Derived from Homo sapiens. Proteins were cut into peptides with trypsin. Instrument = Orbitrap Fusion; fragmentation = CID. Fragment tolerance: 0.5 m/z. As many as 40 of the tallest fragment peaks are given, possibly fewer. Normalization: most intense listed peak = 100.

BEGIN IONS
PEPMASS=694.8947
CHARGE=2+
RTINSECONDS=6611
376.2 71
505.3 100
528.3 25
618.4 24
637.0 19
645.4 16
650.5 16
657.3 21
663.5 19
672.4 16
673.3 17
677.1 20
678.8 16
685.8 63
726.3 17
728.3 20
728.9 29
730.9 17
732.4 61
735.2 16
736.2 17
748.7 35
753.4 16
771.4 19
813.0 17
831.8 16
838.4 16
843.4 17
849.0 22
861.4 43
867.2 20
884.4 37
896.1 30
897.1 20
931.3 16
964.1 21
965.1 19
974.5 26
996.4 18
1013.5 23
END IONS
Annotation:
y1 +K[TMT6plex] 376.2
y2 +E 505.3
y3 +L 618.4
y4 +N 732.4
y5 +E 861.4
y6 +L 974.5
y9^2+ +DSL 645.4
b5 528.3
b6 +E 657.3
b7 +N 771.4
b8 +L 884.4
b9 +E 1013.5
y5-H2O 843.4
b9-NH3 996.4
p-H2O^2+ 685.8
Top hit: VDSLLENLEK[TMT6plex]
Est. probability: 99%
Molecular formula: C58[13C]4H106N13[15N]O21
Share of listed intensity explained: 54%
Backbone bonds with an ion: 7 of 9
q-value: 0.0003
Residues the ladder does not order: D2-L4